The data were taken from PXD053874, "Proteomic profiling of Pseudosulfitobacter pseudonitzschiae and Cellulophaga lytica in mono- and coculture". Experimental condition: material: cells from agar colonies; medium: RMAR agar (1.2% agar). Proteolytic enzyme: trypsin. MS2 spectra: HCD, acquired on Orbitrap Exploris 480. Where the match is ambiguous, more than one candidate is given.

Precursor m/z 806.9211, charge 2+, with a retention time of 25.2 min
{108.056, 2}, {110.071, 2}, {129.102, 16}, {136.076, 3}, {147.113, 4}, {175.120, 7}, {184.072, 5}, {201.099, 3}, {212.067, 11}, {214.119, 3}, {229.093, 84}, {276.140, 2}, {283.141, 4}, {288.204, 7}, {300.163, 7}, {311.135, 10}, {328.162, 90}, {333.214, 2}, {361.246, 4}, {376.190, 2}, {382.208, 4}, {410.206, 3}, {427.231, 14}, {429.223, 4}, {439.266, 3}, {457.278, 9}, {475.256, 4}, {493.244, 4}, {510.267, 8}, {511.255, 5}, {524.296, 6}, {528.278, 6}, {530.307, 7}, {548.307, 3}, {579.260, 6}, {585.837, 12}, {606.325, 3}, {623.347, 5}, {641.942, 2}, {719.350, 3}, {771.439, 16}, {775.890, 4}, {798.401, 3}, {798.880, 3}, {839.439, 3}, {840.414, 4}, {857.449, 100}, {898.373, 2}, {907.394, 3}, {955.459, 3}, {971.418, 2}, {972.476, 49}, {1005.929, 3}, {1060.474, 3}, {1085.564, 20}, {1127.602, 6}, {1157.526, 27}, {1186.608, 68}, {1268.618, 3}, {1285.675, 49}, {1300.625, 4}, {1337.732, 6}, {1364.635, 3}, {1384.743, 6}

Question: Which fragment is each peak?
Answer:
y1: 175.120
y2: 288.204
y4: 530.307
y7: 857.449
y8: 972.476
y9: 1085.564
y10: 1186.608
y11: 1285.675
y12: 1384.743
b2: 229.093
b3: 328.162
b4: 427.231
b5: 528.278
y7-H2O: 839.439
b2-NH3: 212.067
b3-NH3: 311.135
b4-NH3: 410.206
b5-H2O: 510.267
b5-NH3: 511.255
b6-H2O: 623.347
a2: 201.099
parent-NH3^2+: 798.401
internal-NV: 214.119

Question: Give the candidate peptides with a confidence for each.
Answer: NNVVTIDPTEQNLR (prob. 99%)

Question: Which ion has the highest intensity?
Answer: m/z 857.449 is identified as y7, representing the last 7 residues (PTEQNLR), charge 1+.

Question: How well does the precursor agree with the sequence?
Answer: Theory gives m/z 806.9181; the error is then +3.7 ppm.

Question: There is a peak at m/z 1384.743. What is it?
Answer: m/z 1384.743 represents y12, namely the last 12 residues (VVTIDPTEQNLR), charge 1+.